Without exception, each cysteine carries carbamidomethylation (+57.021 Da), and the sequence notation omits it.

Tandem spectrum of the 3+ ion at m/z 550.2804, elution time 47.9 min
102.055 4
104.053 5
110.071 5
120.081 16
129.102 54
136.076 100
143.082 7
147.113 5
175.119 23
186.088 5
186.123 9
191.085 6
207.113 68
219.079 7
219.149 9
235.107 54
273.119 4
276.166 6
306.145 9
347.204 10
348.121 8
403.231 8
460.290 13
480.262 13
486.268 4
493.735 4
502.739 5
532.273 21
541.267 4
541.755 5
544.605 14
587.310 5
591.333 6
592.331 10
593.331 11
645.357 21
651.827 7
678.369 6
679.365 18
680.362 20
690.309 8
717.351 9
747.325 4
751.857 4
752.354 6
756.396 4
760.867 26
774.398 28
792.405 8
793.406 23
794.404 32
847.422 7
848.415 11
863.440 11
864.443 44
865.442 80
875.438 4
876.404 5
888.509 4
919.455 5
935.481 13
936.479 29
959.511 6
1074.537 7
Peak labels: 175.119 = y1 | 403.231 = y3 | 532.273 = y4 | 645.357 = y5 | 774.398 = y6 | 959.511 = y8 | 480.262 = y8^2+ | 1074.537 = y9 | 587.310 = y10^2+ | 651.827 = y11^2+ | 717.351 = y12^2+ | 760.867 = y13^2+ | 690.309 = b6 | 875.438 = b8 | 502.739 = b9^2+ | 273.119 = y2-NH3 | 756.396 = y6-H2O | 751.857 = y13-H2O^2+ | 752.354 = y13-NH3^2+ | 493.735 = b9-H2O^2+ | 544.605 = prec-NH3^3+ | 348.121 = int SME | 102.055 = E immonium | 104.053 = M immonium
Possible identities: {"KSMEVDGKEIEIDR": 0.99}
PTMs: none; Calculated mass: 1647.8138 Da; Error: +3.4 ppm; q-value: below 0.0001

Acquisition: The proteins underwent trypsin digestion. Fragmentation was carried out by HCD, with Orbitrap Exploris 480 as the instrument.